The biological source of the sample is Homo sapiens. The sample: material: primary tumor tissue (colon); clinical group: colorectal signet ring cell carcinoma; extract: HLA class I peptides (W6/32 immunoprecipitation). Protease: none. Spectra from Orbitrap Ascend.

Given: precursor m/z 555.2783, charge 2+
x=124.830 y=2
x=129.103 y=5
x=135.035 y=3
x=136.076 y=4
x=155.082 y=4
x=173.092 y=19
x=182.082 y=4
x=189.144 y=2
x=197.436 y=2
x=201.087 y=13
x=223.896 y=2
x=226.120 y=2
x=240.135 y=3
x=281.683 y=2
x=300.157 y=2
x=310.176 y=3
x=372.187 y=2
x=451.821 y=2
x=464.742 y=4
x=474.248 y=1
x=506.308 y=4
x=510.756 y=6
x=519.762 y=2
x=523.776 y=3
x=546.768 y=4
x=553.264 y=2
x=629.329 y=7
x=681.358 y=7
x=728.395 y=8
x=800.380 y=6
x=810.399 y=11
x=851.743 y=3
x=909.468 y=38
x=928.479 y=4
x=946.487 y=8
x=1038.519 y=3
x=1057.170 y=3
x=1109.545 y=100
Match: AEVEKQDKY
Conf.: 0.99
Mods: none
Monoisotopic mass: 1108.5401 Da
Error: +1.8 ppm
Intensity explained: 79%
Cleavages seen: 7 of 8
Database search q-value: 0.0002
Source protein: OTU domain-containing protein 1 (OTUD1, Q5VV17)
Organism: Homo sapiens
Order not fixed by the main ion series: Q6-D7
Assignments:
  182.082 y1
  310.176 y2
  553.264 y4
  681.358 y5
  810.399 y6
  909.468 y7
  1038.519 y8
  519.762 y8(2+)
  201.087 b2
  300.157 b3
  800.380 b7
  928.479 b8
  464.742 b8(2+)
  510.756 y8-H2O(2+)
  173.092 a2
  546.768 precursor-NH3(2+)
  1109.545 precursor
  372.187 KQD internal
  136.076 immonium Y